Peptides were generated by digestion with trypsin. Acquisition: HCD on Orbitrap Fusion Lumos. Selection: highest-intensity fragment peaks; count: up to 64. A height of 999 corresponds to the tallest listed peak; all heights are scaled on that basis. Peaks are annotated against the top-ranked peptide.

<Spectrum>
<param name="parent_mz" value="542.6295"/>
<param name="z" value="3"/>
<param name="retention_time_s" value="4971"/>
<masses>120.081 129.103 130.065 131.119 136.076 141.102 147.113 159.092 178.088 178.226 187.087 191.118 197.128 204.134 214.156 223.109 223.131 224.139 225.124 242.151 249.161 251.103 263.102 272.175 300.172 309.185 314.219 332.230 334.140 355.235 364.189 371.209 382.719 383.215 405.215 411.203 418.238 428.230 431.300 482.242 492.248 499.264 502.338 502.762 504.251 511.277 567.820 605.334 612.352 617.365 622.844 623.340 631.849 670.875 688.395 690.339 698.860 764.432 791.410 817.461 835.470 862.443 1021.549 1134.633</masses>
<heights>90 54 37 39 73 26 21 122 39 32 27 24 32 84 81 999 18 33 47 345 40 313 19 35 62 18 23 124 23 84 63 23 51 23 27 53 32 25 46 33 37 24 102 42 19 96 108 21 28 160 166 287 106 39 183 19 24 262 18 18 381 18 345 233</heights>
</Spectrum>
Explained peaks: 147.11: y1, 204.13: y2, 332.23: y3, 431.30: y4, 502.34: y5, 617.37: y6, 309.19: y6 2+, 764.43: y7, 382.72: y7 2+, 835.47: y8, 418.24: y8 2+, 1021.55: y9, 511.28: y9 2+, 1134.63: y10, 567.82: y10 2+, 631.85: y11 2+, 688.40: y12 2+, 251.10: b2, 364.19: b3, 492.25: b4, 605.33: b5, 791.41: b6, 862.44: b7, 129.10: y1-H2O, 314.22: y3-H2O, 817.46: y8-H2O, 502.76: y9-NH3 2+, 622.84: y11-H2O 2+, 623.34: y11-NH3 2+, 223.11: a2, 214.16: internal IQ-CO, 242.15: internal IQ, 263.10: internal FD, 272.18: internal LW-CO, 300.17: internal LW, 334.14: internal AFD, 355.24: internal IQL, 371.21: internal LWA, 405.22: internal YIQ, 428.23: internal QLW, 499.26: internal QLWA, 120.08: imm(F), 136.08: imm(Y), 159.09: imm(W)
Shortlist: {"SYIQLWAFDAVKGK": "very high"}
Modified residues: none
Molecular formula: C78H116N18O20
Share of listed intensity explained: 90%
Backbone bonds with an ion: 12 of 13
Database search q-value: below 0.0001